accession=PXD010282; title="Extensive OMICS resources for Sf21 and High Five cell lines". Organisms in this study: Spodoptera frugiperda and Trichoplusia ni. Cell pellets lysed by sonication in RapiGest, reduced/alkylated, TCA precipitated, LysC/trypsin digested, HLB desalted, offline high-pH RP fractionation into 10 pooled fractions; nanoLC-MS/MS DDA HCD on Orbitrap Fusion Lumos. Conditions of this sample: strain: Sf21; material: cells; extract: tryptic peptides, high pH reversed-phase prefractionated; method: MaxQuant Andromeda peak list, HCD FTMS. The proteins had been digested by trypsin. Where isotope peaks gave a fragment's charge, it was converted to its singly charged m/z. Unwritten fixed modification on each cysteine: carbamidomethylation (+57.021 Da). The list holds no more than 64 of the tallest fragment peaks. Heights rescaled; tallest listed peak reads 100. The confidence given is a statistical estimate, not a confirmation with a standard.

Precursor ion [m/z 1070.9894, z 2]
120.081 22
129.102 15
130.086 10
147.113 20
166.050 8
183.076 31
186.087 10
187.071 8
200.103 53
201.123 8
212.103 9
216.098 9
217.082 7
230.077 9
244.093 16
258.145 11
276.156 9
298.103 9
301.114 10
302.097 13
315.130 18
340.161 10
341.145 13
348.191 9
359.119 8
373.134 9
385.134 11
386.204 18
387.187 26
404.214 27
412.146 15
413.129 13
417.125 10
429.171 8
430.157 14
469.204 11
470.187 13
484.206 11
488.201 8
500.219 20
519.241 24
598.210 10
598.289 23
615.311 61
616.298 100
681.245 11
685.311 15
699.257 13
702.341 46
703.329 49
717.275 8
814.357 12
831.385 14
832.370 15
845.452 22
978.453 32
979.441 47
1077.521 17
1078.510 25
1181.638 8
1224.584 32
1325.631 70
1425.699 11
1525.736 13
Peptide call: AQDN[Deamidated]ADTVTFVFESPNQEK (prob. 95%)
PTMs: deamidation on N4; Chemical formula: C92H137N23O36; Calculated mass: 2139.9597 Da; Error: +2.1 ppm; Intensity explained: 63%; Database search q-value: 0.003; Precursor neutral mass: 2139.964 Da; Order taken from the database: A1-Q2, A5-T7, P15-N16
Fragment ions: imm F (120.081); y1-18 (129.102); y1-17 (130.086); y1 (147.113); b2-17 (183.076); internal N[Deamidated]A (187.071); b2 (200.103); internal TV (201.123); internal PN (212.103); internal QD-28 (216.098); internal DT (217.082); internal QD (244.093); y2-18 (258.145); y2 (276.156); b3-17 (298.103); internal DN[Deamidated]A (302.097); b3 (315.130); internal PNQ (340.161); internal VTF (348.191); internal QDN[Deamidated] (359.119); y3-18 (386.204); y3-17 (387.187); y3 (404.214); b4-18 (412.146); b4-17 (413.129); internal DN[Deamidated]AD (417.125); b4 (430.157); internal PNQE (469.204); b6-18 (598.210); y5-17 (598.289); y5 (615.311); y6-17 (685.311); b7-18 (699.257); y6 (702.341); b7 (717.275); y7-17 (814.357); y7 (831.385); y8 (978.453); y9 (1077.521); y10 (1224.584); y11 (1325.631)